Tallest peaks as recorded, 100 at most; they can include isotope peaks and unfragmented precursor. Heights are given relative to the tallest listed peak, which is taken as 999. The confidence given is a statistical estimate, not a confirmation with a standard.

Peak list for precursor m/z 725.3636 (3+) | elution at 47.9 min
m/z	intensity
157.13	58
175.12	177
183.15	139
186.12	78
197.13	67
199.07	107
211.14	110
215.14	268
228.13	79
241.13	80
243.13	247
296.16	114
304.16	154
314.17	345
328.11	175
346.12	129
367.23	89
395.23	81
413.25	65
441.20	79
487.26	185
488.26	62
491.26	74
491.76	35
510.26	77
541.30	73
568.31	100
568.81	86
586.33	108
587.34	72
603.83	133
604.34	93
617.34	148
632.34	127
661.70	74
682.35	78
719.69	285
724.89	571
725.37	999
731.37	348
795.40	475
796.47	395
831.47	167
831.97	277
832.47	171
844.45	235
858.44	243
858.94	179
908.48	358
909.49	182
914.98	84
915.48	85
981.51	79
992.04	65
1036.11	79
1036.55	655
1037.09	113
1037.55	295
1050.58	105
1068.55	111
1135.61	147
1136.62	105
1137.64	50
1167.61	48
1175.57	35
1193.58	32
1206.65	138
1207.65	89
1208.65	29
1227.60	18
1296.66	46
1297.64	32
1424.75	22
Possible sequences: {"ESELYQKEVSHLNALEER": "99%"}
Modifications: none; Precursor mass error: +1.8 ppm; Protein's organism: Mus musculus; Observed mass: 2173.069 Da
Peak labels: y1 at 175.12; y2 at 304.16; y5 at 617.34; y6 at 731.37; y7 at 844.45; y8 at 981.51; y8^2 at 491.26; y9 at 1068.55; y10 at 1167.61; y11 at 1296.66; y12 at 1424.75; y14^2 at 858.44; y15^2 at 914.98; y17^3 at 682.35; b3 at 346.12; b10 at 1193.58; b2-H2O at 199.07; b3-H2O at 328.11; b4-H2O at 441.20; b10-H2O at 1175.57; precursor-NH3^3 at 719.69; y8^2 iso1 at 491.76; y14^2 iso1 at 858.94; y15^2 iso1 at 915.48
Probable co-eluting peptide: ELAVQIYEEARK (2+), giving b2 at 243.13; b3 at 314.17; b5 at 541.30; y5 at 632.34; y6 at 795.40; y7 at 908.48; y9 at 1135.61; y10 at 1206.65

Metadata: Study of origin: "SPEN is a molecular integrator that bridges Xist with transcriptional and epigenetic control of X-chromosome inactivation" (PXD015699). The sample was sourced from Mus musculus. Recorded for this sample: material: nuclear extract; extract: GFP-trap immunoprecipitate. Protease for the digest: trypsin. Which instrument and fragmentation? Q Exactive HF-X and HCD.